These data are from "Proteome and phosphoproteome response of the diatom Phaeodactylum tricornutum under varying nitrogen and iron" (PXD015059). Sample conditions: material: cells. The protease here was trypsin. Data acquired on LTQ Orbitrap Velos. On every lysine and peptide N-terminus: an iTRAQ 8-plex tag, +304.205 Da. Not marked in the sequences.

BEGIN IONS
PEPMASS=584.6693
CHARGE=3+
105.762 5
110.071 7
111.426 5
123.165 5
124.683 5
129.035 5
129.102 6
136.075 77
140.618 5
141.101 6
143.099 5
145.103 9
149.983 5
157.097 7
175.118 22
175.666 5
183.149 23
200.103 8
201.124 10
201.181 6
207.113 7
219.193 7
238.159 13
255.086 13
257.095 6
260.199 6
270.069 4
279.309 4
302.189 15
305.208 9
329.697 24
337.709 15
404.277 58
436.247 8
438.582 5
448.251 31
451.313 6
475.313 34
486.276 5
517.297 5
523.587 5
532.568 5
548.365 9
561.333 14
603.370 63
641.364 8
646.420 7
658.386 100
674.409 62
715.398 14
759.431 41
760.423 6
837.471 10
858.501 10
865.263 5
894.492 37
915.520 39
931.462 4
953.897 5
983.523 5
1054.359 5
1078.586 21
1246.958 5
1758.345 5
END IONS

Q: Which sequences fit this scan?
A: VAQAYGVTPISSVR
Certainty: very strong

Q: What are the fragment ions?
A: 129.102 [int. GV-CO]; 136.075 [Imm-Y]; 157.097 [int. GV]; 175.118 [y1+]; 200.103 [int. AQ]; 201.124 [int. VT]; 305.208 [tag ion]; 329.697 [y6++]; 404.277 [b1+]; 448.251 [y4+]; 475.313 [b2+]; 561.333 [y5+]; 603.370 [b3+]; 641.364 [y6-NH3+]; 658.386 [y6+]; 674.409 [b4+]; 759.431 [y7+]; 837.471 [b5+]; 858.501 [y8+]; 894.492 [b6+]; 915.520 [y9+]; 1078.586 [y10+]

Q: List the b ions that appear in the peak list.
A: b1, b2, b3, b4, b5 and b6.